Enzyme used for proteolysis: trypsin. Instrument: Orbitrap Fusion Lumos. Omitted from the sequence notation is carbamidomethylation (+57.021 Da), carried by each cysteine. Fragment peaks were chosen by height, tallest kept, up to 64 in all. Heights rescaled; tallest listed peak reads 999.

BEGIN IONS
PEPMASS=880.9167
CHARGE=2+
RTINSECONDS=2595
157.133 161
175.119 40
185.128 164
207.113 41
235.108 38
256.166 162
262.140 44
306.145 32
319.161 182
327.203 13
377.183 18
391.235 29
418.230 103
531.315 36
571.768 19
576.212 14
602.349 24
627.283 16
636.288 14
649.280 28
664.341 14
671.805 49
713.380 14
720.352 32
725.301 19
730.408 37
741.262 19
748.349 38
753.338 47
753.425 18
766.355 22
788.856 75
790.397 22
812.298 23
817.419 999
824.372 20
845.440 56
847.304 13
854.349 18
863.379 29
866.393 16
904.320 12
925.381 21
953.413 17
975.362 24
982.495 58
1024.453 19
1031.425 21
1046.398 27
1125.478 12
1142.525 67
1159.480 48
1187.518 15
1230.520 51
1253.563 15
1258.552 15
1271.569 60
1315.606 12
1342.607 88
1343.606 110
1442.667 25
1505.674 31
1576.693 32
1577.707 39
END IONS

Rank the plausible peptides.
AIAYAECHDQALVGDK [very high, 99%]

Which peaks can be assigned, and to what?
y3 (319.161) | b2 (185.128) | b3 (256.166) | a2 (157.133) | b12 (1343.606) | y4 (418.230) | y12 (1342.607) | y14 2+ (788.856) | y10 (1142.525) | y11 (1271.569) | y9 (982.495) | y8 (845.440) | b11 (1230.520) | y12 2+ (671.805) | b10 (1159.480) | y13 2+ (753.338) | y2 (262.140) | internal-AY-CO (207.113) | y14 M+1 (1577.707) | internal-AY (235.108) | y7 (730.408) | y5 (531.315) | y14 (1576.693) | internal-AYA (306.145) | y13 (1505.674) | b13 (1442.667) | y6 (602.349) | b9 (1031.425) | y10 2+ (571.768) | y11-H2O 2+ (627.283) | y11-H2O (1253.563) | y7-NH3 (713.380) | y11 2+ (636.288) | a12 (1315.606)

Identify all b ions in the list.
b2, b3, b9, b10, b11, b12 and b13.

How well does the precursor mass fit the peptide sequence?
The calculated value is m/z 880.9172, and the resulting error is -0.6 ppm.